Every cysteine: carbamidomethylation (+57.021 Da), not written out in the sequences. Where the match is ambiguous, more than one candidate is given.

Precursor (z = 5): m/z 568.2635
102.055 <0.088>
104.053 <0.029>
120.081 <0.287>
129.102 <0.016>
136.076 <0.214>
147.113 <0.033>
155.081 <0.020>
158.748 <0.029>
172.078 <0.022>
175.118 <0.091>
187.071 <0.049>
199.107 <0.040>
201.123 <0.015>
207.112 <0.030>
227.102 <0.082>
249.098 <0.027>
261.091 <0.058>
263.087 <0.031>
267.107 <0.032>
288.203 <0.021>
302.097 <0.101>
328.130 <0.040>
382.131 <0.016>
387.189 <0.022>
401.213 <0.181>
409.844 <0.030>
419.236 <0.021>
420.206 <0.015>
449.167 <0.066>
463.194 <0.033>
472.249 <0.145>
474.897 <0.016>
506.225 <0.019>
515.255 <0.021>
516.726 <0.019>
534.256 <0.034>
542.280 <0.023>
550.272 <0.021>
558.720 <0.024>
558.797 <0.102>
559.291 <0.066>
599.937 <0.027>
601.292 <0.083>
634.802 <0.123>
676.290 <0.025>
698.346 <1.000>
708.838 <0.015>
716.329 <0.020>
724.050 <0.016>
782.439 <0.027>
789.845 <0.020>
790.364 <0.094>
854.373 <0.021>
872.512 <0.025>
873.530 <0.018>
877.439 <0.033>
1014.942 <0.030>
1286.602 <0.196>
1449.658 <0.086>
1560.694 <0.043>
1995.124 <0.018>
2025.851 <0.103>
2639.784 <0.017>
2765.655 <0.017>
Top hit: EHDVKKEDGTFYEFGEDIPEAPER, probable, 90%
Modified residues: none | Calculated monoisotopic mass: 2836.2828 Da | Bond coverage: 10 of 23 | From protein: Asparagine--tRNA ligase, cytoplasmic (NARS1, O43776) | Taxon: Homo sapiens | Residues the ladder does not order: E1-H2, V4-F11, E13-D17, P22-E23
Labelled peaks:
102.055 <0.088> <a1>
104.053 <0.029> <unknown>
120.081 <0.287> <imm F>
129.102 <0.016> <unknown>
136.076 <0.214> <imm Y>
147.113 <0.033> <unknown>
155.081 <0.020> <unknown>
158.748 <0.029> <unknown>
172.078 <0.022> <unknown>
175.118 <0.091> <y1>
187.071 <0.049> <int(GE)>
199.107 <0.040> <int(PE-CO)>
201.123 <0.015> <unknown>
207.112 <0.030> <unknown>
227.102 <0.082> <int(PE)>
249.098 <0.027> <b2-H2O>
261.091 <0.058> <unknown>
263.087 <0.031> <unknown>
267.107 <0.032> <b2>
288.203 <0.021> <unknown>
302.097 <0.101> <int(EDG)>
328.130 <0.040> <unknown>
382.131 <0.016> <b3>
387.189 <0.022> <unknown>
401.213 <0.181> <y3>
409.844 <0.030> <unknown>
419.236 <0.021> <unknown>
420.206 <0.015> <unknown>
449.167 <0.066> <int(FGED)>
463.194 <0.033> <b4-H2O>
472.249 <0.145> <y4>
474.897 <0.016> <unknown>
506.225 <0.019> <unknown>
515.255 <0.021> <unknown>
516.726 <0.019> <unknown>
534.256 <0.034> <unknown>
542.280 <0.023> <unknown>
550.272 <0.021> <unknown>
558.720 <0.024> <unknown>
558.797 <0.102> <unknown>
559.291 <0.066> <unknown>
599.937 <0.027> <unknown>
601.292 <0.083> <y5>
634.802 <0.123> <b11-H2O++>
676.290 <0.025> <b17+++>
698.346 <1.000> <y6>
708.838 <0.015> <unknown>
716.329 <0.020> <b12-H2O++>
724.050 <0.016> <unknown>
782.439 <0.027> <unknown>
789.845 <0.020> <unknown>
790.364 <0.094> <unknown>
854.373 <0.021> <unknown>
872.512 <0.025> <unknown>
873.530 <0.018> <unknown>
877.439 <0.033> <unknown>
1014.942 <0.030> <unknown>
1286.602 <0.196> <b11>
1449.658 <0.086> <b12>
1560.694 <0.043> <b13-H2O>
1995.124 <0.018> <unknown>
2025.851 <0.103> <unknown>
2639.784 <0.017> <unknown>
2765.655 <0.017> <unknown>

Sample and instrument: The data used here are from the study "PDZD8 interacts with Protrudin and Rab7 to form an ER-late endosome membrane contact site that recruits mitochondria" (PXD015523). Species of origin: Homo sapiens. Sample details: strain: HCT116; material: cells; treatment: DSP crosslinking; extract: immunoprecipitation, on-bead tryptic digest. Protease used: trypsin. Recorded on Q Exactive Plus. Fragment m/z values are singly charged equivalents where a charge could be assigned, and as recorded otherwise.